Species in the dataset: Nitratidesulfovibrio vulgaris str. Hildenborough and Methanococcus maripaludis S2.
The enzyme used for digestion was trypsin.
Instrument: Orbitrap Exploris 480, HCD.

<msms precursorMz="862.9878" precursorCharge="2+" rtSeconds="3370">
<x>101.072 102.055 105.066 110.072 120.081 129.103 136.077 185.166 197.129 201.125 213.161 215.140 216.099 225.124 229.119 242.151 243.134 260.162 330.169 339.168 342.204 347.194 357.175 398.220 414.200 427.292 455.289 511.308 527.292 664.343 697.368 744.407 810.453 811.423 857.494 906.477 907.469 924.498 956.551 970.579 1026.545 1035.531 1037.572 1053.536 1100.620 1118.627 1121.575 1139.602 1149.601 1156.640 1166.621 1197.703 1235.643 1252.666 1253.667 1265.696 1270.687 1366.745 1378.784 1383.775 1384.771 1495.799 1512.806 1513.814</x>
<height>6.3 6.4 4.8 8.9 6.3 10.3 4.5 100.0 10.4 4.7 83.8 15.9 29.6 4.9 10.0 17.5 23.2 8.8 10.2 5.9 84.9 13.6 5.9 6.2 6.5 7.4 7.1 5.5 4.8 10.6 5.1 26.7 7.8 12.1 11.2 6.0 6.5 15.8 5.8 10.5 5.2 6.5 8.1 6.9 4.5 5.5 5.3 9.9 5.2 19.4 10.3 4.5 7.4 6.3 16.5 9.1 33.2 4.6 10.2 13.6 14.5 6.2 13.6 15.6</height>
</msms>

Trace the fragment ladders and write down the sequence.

Precursor: m/z 862.9878; charge: 2+; neutral mass: 1723.961 Da.

y-ion ladder, read starting at the C-terminus, from H2O plus a proton (19.018):
y2 260.162: +241.144 = possibly L/I + Q
y3 347.194: +87.032 = S
y? 744.407: +397.213 = a gap, not read here
y? 857.494: +113.087 = L/I
y? 970.579: +113.085 = L/I
y? 1156.640: +186.061 = possibly W, or A + D, or E + G
y? 1270.687: +114.047 = N
y? 1383.775: +113.088 = L/I
y? 1512.806: +129.031 = E
Intact peptide (MH+) less the final y ion: 212.16 = possibly L/I + V

Reading from the N-terminal end, the b series starts at a proton (1.007):
b2 213.161: +212.154 = possibly L/I + V
b3 342.204: +129.043 = E
b4 455.289: +113.085 = L/I
b? 1118.627: +663.338 = a gap, not read here
b? 1265.696: +147.069 = F
b? 1378.784: +113.088 = L/I
Beyond the last b ion, up to the whole peptide (MH+, less water): 328.17 = a gap, not read here

Given the precursor mass, the b ion at 1118.627 and the y ion at 744.407 break bonds that are 137.06 apart: H

Reading, N- to C-terminus: {212.154}ELN{186.061}LLHFLS{241.144} (unresolved stretches are given as masses). L stands for leucine or isoleucine, which have the same mass.

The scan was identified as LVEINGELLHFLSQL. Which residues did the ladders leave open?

LV accounts for the 212.154 gap (calc. 212.152).
GE accounts for the 186.061 gap (calc. 186.064).
QL accounts for the 241.144 gap (calc. 241.143).
The peptide's calculated mass is 1723.951 Da.

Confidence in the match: almost certain, 99%
Annotated peaks: {"101.07": "Imm-Q", "102.06": "Imm-E", "110.07": "Imm-H", "120.08": "Imm-F", "185.17": "a2", "201.13": "int(LS)", "213.16": "b2", "216.10": "int(SQ)", "229.12": "int(VE)", "242.15": "y2-18", "243.13": "y2-17", "260.16": "y2", "330.17": "y3-17", "342.20": "b3", "347.19": "y3", "398.22": "int(LHF)", "414.20": "int(EING)", "427.29": "a4", "455.29": "b4", "511.31": "int(LLHF)", "744.41": "y6", "857.49": "y7", "970.58": "y8", "1100.62": "b10-18", "1118.63": "b10", "1156.64": "y10", "1252.67": "y11-18", "1253.67": "y11-17", "1265.70": "b11", "1270.69": "y11", "1366.75": "y12-17", "1378.78": "b12", "1383.78": "y12", "1384.77": "y12 iso1", "1495.80": "y13-17", "1512.81": "y13", "1513.81": "y13 iso1"}